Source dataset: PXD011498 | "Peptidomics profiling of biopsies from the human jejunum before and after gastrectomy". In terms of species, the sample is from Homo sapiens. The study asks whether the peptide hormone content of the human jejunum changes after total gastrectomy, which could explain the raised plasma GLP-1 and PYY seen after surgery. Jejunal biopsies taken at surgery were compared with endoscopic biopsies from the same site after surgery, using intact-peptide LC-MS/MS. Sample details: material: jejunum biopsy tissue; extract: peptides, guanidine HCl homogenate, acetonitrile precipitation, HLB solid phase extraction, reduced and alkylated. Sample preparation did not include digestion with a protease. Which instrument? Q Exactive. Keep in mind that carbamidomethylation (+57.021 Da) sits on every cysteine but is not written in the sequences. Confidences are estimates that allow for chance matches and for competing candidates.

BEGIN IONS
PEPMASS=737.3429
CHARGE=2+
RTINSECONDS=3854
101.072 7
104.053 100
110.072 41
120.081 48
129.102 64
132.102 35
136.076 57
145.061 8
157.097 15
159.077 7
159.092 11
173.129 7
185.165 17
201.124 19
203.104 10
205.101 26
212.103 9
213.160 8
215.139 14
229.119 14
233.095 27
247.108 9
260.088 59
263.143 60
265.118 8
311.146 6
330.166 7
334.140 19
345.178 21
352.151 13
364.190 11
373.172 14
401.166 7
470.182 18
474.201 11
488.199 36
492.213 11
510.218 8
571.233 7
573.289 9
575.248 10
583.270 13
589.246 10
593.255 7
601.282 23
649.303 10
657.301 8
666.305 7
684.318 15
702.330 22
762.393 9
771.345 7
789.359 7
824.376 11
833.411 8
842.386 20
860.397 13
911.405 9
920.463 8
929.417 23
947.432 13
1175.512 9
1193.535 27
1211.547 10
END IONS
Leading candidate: SGDIDLTSASYTMI (99%)
Mass error: +0.5 ppm | Bonds covered: 12 of 13 | From protein: Galectin-3 (LGALS3, P17931) | Protein positions: 237-250 | Taxon: Homo sapiens
Peaks accounted for:
104.053  imm M
263.143  y2
260.088  b3
136.076  imm Y
488.199  b5
132.102  y1
233.095  internal-TM
1193.535  b12-H2O
205.101  internal-TM-CO
601.282  b6
929.417  b10-H2O
702.330  b7
345.178  a4
842.386  b9-H2O
201.124  internal-DI-CO
334.140  internal-SYT-H2O
684.318  b7-H2O
229.119  internal-DI
373.172  b4
215.139  internal-LT
947.432  b10
860.397  b9
583.270  b6-H2O
352.151  internal-SYT
364.190  y3
1211.547  b12
247.108  internal-YT-H2O
573.289  a6
145.061  b2
265.118  internal-YT
771.345  b8-H2O
159.077  internal-SA
789.359  b8
330.166  internal-DLT
401.166  internal-GDID